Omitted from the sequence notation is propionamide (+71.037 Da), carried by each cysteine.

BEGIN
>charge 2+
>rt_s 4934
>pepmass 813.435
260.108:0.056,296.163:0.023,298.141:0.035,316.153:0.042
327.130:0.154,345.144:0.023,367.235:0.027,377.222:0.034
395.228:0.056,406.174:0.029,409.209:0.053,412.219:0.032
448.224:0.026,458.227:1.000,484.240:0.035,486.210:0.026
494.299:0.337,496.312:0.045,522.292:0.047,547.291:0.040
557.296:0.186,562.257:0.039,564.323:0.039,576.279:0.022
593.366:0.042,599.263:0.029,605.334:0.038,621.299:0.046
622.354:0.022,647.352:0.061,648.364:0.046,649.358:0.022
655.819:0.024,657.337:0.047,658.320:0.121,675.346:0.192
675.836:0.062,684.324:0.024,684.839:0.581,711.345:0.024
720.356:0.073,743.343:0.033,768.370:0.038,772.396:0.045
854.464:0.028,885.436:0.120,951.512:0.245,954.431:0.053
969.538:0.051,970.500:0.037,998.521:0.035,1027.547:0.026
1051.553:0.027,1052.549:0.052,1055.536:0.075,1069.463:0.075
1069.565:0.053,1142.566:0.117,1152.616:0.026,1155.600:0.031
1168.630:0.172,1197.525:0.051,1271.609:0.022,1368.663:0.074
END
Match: VGINYQPPTVVPGGDL
Confidence: 0.90
Other possibilities: n/a
PTMs: none
Molecular formula: C74H116N18O23
Cleavages seen: 6 of 15
Termini: one end was not made by the enzyme
Fragment assignments: internal PPT (296.163) | internal PGGD (327.130) | internal PPTV (395.228) | internal NYQ (406.174) | y5 (458.227) | internal PPTVV (494.299) | b5 (547.291) | y6 (557.296) | a6 (647.352) | b6-18 (657.337) | b6-17 (658.320) | b6 (675.346) | b7 (772.396) | y9 (854.464) | y10 (951.512) | b9 (970.500) | b10-18 (1051.553) | b10-17 (1052.549) | b10 (1069.565) | b11 (1168.630)

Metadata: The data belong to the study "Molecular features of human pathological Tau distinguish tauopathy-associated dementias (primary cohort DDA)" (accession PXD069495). Material from Homo sapiens was analysed. The protease here was trypsin. Instrument = timsTOF Pro.